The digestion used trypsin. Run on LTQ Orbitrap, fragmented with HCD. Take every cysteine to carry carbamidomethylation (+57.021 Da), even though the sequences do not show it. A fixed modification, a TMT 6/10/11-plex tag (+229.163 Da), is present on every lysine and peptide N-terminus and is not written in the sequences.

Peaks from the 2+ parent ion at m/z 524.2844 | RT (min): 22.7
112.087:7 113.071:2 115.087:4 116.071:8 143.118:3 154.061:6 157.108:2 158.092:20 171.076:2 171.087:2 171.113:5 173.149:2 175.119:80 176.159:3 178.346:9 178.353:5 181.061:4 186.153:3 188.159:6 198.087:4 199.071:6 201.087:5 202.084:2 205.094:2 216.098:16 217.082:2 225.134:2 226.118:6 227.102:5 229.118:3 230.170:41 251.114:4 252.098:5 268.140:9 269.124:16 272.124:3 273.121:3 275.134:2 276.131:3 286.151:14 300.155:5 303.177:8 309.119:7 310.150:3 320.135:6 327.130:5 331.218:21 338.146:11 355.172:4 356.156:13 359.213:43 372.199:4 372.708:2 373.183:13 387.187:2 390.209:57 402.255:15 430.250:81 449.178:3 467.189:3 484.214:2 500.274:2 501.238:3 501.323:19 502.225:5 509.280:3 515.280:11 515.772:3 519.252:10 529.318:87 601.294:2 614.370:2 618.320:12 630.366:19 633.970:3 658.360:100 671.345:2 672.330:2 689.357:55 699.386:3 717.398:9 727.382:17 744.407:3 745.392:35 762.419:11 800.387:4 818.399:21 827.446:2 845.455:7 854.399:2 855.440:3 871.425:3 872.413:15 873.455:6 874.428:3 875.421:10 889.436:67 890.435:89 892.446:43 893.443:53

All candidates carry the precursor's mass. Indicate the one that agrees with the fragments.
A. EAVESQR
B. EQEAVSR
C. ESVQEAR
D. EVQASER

EAVESQR, candidate A. Matched b and y ions stand at 12 for A, 4 for B, 4 for C and 5 for D.

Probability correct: 99%
Peaks accounted for: 112.087 Imm-R-NH3; 143.118 int AV-CO; 157.108 y1-H2O; 158.092 y1-NH3; 171.113 int AV; 175.119 y1; 198.087 int SQ-H2O; 199.071 int ES-H2O; 216.098 int SQ; 217.082 int ES; 229.118 int VE; 230.170 cleaved tag; 286.151 y2-NH3; 300.155 int AVE; 303.177 y2; 331.218 a1; 359.213 b1; 372.199 y3-H2O; 373.183 y3-NH3; 387.187 int AVES; 390.209 y3; 402.255 a2; 430.250 b2; 501.238 y4-H2O; 501.323 a3; 502.225 y4-NH3; 515.280 precursor-H2O 2+; 515.772 precursor-NH3 2+; 519.252 y4; 529.318 b3; 601.294 y5-NH3; 618.320 y5; 630.366 a4; 658.360 b4; 671.345 y6-H2O; 672.330 y6-NH3; 689.357 y6; 717.398 a5; 727.382 b5-H2O; 745.392 b5; 845.455 a6; 855.440 b6-H2O; 873.455 b6